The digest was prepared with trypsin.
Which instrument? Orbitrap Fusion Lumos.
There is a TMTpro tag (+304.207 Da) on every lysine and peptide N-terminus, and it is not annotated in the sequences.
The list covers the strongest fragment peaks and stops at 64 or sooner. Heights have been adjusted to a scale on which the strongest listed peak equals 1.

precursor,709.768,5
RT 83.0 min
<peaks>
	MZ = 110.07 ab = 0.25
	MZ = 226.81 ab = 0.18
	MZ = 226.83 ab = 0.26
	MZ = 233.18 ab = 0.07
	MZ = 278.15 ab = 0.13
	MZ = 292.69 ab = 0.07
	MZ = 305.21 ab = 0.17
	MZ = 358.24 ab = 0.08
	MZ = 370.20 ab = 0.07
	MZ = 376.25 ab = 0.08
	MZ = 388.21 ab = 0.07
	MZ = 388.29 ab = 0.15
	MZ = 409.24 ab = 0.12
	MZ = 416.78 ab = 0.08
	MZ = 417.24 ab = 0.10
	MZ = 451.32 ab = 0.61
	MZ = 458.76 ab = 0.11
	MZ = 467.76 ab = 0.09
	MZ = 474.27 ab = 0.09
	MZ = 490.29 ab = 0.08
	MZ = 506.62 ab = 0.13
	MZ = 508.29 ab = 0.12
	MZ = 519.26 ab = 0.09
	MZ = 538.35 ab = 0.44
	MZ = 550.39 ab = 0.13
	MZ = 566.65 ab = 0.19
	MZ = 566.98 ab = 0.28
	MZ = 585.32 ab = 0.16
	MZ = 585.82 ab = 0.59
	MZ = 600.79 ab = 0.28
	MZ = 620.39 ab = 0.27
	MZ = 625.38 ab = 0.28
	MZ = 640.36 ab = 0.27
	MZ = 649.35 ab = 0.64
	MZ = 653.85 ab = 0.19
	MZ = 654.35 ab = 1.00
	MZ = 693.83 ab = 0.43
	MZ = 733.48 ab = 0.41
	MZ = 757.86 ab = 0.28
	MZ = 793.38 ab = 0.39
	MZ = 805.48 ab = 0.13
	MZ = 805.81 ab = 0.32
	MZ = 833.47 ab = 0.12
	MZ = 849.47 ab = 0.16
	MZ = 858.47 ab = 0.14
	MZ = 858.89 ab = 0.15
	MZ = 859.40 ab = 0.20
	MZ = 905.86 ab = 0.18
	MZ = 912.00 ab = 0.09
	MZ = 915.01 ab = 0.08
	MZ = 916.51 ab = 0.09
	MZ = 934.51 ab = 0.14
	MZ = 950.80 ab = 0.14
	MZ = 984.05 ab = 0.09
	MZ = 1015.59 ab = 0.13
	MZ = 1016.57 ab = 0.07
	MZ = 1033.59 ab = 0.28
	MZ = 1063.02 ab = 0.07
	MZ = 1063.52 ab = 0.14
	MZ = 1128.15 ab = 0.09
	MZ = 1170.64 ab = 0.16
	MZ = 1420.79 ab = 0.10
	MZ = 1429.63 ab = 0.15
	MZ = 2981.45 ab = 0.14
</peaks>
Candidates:
1) ATGDIATVHHLPPTLMAQWYFGDASSK with a sodium ion in place of a proton (+21.982 Da); the site is not settled: 90%
Measured neutral mass: 3543.804 Da
Peak identities: 451.32 y1, 538.35 y2, 625.38 y3, 519.26 y7(2+), 600.79 y8(2+), 693.83 y9(2+), 757.86 y10(2+), 793.38 y11(2+), 1063.02 y16(2+), 376.25 b1, 649.35 b4, 833.47 b6, 934.51 b7, 1033.59 b8, 1170.64 b9, 585.82 b9(2+), 654.35 b10(2+), 1420.79 b11, 474.27 b11(3+), 506.62 b12(3+), 858.47 b14(2+), 915.01 b15(2+), 916.51 b7-18, 849.47 b14-18(2+), 388.21 internal HHL, 409.24 internal LPPT, 110.07 immonium H, 305.21 cleaved tag, 1063.52 y16(2+) 13C